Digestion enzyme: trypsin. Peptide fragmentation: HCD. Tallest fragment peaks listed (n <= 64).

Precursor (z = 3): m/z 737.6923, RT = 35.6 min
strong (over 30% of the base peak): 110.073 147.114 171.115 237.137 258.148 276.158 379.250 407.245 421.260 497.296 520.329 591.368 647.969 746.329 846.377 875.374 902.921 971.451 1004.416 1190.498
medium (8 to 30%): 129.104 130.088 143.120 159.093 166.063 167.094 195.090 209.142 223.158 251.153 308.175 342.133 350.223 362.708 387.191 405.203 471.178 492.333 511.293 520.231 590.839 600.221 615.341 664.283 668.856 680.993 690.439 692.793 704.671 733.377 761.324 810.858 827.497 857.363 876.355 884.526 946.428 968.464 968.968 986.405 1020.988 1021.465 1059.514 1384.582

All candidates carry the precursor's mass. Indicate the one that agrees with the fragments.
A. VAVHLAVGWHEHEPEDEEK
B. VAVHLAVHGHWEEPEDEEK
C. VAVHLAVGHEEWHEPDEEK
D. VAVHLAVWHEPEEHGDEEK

B fits best. The b and y ion matches total 20 for A, 28 for B, 20 for C and 16 for D.

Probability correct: 0.99
Peak identities:
110.073,H immonium
129.104,y1-H2O
130.088,y1-NH3
143.120,a2
147.114,y1
159.093,W immonium
167.094,int(HG-CO)
171.115,b2
195.090,int(HG)
209.142,int(VH-CO)
223.158,int(HL-CO)
237.137,int(VH)
251.153,int(HL)
258.148,y2-H2O
276.158,y2
308.175,int(AVH)
342.133,int(PED)
350.223,int(VHL)
379.250,a4
387.191,y3-H2O
405.203,y3
407.245,b4
421.260,int(AVHL)
471.178,int(EPED)
492.333,a5
511.293,b10 2+
520.231,y4
520.329,b5
591.368,b6
600.221,int(PEDEE)
647.969,y16 3+
664.283,y10 2+
668.856,b12 2+
680.993,y17 3+
690.439,b7
692.793,y11 2+
704.671,y18 3+
733.377,b13 2+
746.329,y6
761.324,y12 2+
810.858,y13 2+
827.497,b8
846.377,y14 2+
857.363,y7-H2O
875.374,y7
884.526,b9
902.921,y15 2+
968.464,b17 2+
968.968,b17 2+ isotope
971.451,y16 2+
986.405,y8-H2O
1004.416,y8
1020.988,y17 2+
1190.498,y9
1384.582,y11